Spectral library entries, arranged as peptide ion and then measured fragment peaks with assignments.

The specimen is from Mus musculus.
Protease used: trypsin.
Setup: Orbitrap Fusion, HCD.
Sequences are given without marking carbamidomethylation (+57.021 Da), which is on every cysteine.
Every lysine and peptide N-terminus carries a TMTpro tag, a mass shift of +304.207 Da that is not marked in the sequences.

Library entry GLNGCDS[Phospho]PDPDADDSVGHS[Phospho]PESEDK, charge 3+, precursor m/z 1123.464
110.071	168 [H immonium]
230.171	233
233.181	124
264.110	153
305.215	235 [intact tag]
388.289	163
451.320	477 [y1]
491.362	212
566.348	161 [y2]
589.365	215 [b3]
607.803	166 [y8-H3PO4++]
685.302	152 [y9++]
695.391	162 [y3]
761.087	167
767.718	189
782.420	326 [y4]
921.444	456 [b6]
963.383	188
985.951	407 [y16-H3PO4++]
990.464	541 [b7-H3PO4]
1008.518	999 [y6]
1025.936	122 [y16-H2O++]
1034.939	268 [y16++]
1040.508	130
1053.541	241
1058.155	179
1059.533	345
1077.538	279 [y7-H3PO4]
1083.953	119
1084.810	174
1092.487	129
1202.544	570 [b9-H3PO4]
1220.555	158
1300.520	257 [b9]
1325.666	130
2982.662	366
3044.345	656
3070.586	378
3071.371	412
3293.961	121
ID confidence: 0.99

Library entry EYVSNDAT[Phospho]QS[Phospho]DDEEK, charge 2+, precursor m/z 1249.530
122.802	211
122.825	195
138.055	218
190.270	249
191.872	174
191.896	310
191.916	205
191.927	183
204.087	243
228.923	227
230.171	229
250.645	316
305.215	240 [intact tag]
434.257	598 [b1]
451.320	527 [y1]
487.117	216
491.163	159
491.264	425
491.342	180
597.322	348 [b2]
696.389	500 [b3]
709.407	208 [y3]
761.068	384
767.418	233
767.530	243
767.627	428
767.777	175
824.431	206 [y4]
897.471	167 [b5]
907.517	209
1012.496	348 [b6]
1103.052	261
1142.549	228
1143.042	508
1151.548	999
1160.557	208
1166.562	294 [b8-H3PO4]
1201.541	302
1325.473	245
2147.990	201
ID confidence: 0.99